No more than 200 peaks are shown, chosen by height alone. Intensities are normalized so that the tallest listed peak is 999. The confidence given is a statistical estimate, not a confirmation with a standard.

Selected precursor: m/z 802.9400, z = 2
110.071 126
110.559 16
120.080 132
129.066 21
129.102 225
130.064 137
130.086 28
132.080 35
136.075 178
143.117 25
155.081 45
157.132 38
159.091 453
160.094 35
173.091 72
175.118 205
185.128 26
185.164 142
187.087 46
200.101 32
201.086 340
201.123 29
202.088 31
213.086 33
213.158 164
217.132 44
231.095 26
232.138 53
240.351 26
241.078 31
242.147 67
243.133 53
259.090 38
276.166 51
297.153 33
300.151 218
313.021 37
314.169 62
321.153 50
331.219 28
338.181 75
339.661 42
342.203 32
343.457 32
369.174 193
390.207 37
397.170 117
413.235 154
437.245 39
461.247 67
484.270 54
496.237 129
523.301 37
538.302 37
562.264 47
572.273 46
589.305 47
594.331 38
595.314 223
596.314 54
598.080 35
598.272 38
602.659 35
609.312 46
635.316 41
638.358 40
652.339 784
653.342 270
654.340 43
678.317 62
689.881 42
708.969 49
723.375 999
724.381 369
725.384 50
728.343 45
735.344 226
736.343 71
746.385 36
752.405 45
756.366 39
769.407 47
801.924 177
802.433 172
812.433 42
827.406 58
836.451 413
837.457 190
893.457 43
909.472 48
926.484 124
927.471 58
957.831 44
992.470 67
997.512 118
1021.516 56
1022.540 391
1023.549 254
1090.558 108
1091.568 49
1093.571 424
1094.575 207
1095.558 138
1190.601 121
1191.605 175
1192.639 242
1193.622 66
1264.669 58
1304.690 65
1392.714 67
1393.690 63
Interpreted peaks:
* 175.12 = y1
* 338.18 = y2
* 437.25 = y3
* 538.30 = y4
* 595.31 = y5
* 652.34 = y6
* 723.38 = y7
* 836.45 = y8
* 1022.54 = y9
* 1093.57 = y10
* 1192.64 = y11
* 1392.71 = y13
* 213.16 = b2
* 342.20 = b3
* 413.24 = b4
* 769.41 = b7
* 321.15 = y2-17
* 635.32 = y6-17
* 185.16 = a2
* 129.07 = internal AG
* 157.13 = internal LA-28
* 173.09 = internal EA-28
* 185.13 = internal LA
* 201.09 = internal EA
* 201.12 = internal TV
* 242.15 = internal AVA
* 243.13 = internal LE
* 300.15 = internal EAV
* 314.17 = internal LEA
* 136.08 = Y immonium
* 159.09 = W immonium
* 160.09 = W immonium 13C
* 202.09 = internal EA 13C
* 596.31 = y5 13C
* 653.34 = y6 13C
* 654.34 = y6 13C2
* 724.38 = y7 13C
* 725.38 = y7 13C2
* 837.46 = y8 13C
* 1023.55 = y9 13C
* 1094.58 = y10 13C
Best hit: VLEAVAWLAGGTVYR
Match confidence: high, 99%
Could also be: none
Modifications: none
Chemical formula: C75H117N19O20
Mass error: -4.2 ppm
Intensity explained: 61%
Organism: Homo sapiens
Neutral mass: 1603.865 Da
Residues whose order the peaks leave open: V1-L2

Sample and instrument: Taxonomy: Homo sapiens. Precursor fragmentation: HCD.